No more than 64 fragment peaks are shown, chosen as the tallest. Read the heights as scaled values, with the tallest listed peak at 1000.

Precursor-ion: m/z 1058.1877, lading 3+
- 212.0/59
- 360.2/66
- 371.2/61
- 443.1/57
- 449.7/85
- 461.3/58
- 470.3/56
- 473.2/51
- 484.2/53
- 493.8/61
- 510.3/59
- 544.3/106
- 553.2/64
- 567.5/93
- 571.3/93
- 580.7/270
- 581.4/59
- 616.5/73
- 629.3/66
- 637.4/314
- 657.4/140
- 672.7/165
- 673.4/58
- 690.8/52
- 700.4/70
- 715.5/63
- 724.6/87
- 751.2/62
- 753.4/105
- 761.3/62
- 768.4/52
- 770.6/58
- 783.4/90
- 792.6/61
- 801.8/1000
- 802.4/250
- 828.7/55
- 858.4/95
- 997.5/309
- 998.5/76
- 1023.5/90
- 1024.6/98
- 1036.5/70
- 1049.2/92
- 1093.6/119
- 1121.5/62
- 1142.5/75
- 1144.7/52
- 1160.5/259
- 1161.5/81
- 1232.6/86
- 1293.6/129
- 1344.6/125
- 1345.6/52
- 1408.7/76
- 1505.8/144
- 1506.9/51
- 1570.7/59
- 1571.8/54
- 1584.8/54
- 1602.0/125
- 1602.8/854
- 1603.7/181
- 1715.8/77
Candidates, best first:
1. SPEEGAETPVYLALLPPDAEGPHGQFVSEK[Label:13C(6)15N(2)] (very high)
Chemical formula: C136[13C]6H214N32[15N]2O48; Precursor mass error: -2.5 ppm; Explained intensity: 71%; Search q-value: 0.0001; Protein match: Carbonyl reductase [NADPH] 1 (CBR1, P16152); Location: 243-272; Species: Homo sapiens
Ion assignments:
- 212.0/59 (none)
- 360.2/66 (none)
- 371.2/61 (y3)
- 443.1/57 (b4)
- 449.7/85 (b9++)
- 461.3/58 (none)
- 470.3/56 (y4)
- 473.2/51 (none)
- 484.2/53 (none)
- 493.8/61 (none)
- 510.3/59 (none)
- 544.3/106 (none)
- 553.2/64 (b6-H2O)
- 567.5/93 (none)
- 571.3/93 (b6)
- 580.7/270 (b11++)
- 581.4/59 (none)
- 616.5/73 (none)
- 629.3/66 (none)
- 637.4/314 (b12++)
- 657.4/140 (none)
- 672.7/165 (none)
- 673.4/58 (none)
- 690.8/52 (none)
- 700.4/70 (b7)
- 715.5/63 (none)
- 724.6/87 (none)
- 751.2/62 (none)
- 753.4/105 (y14++ or y21-H2O+++)
- 761.3/62 (none)
- 768.4/52 (none)
- 770.6/58 (none)
- 783.4/90 (b8-H2O)
- 792.6/61 (none)
- 801.8/1000 (y15++)
- 802.4/250 (y7)
- 828.7/55 (none)
- 858.4/95 (y16++)
- 997.5/309 (b10)
- 998.5/76 (b10 13C)
- 1023.5/90 (y29-H2O+++ or y29-NH3+++)
- 1024.6/98 (none)
- 1036.5/70 (y9)
- 1049.2/92 (none)
- 1093.6/119 (y10)
- 1121.5/62 (none)
- 1142.5/75 (b11-H2O)
- 1144.7/52 (none)
- 1160.5/259 (b11)
- 1161.5/81 (b11 13C)
- 1232.6/86 (none)
- 1293.6/129 (y12)
- 1344.6/125 (b13)
- 1345.6/52 (b13 13C)
- 1408.7/76 (y13)
- 1505.8/144 (y14)
- 1506.9/51 (y14 13C)
- 1570.7/59 (b15)
- 1571.8/54 (b15 13C)
- 1584.8/54 (y15-H2O)
- 1602.0/125 (none)
- 1602.8/854 (y15)
- 1603.7/181 (y15 13C)
- 1715.8/77 (y16)

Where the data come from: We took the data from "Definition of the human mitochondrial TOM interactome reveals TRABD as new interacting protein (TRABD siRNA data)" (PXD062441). This one is from Homo sapiens. Recorded for this sample: strain: HEK293 Flp-In T-REx; material: whole cell lysate; medium: SILAC DMEM high glucose with 10% dialyzed FBS; time: 72 h after siRNA transfection; silac mix: TRABD siRNA versus non-targeting siRNA. The protein sample was treated with trypsin for digestion. Instrument and fragmentation method: Orbitrap Ascend, HCD. Fragments were measured at unit resolution, so match them within 0.5 m/z.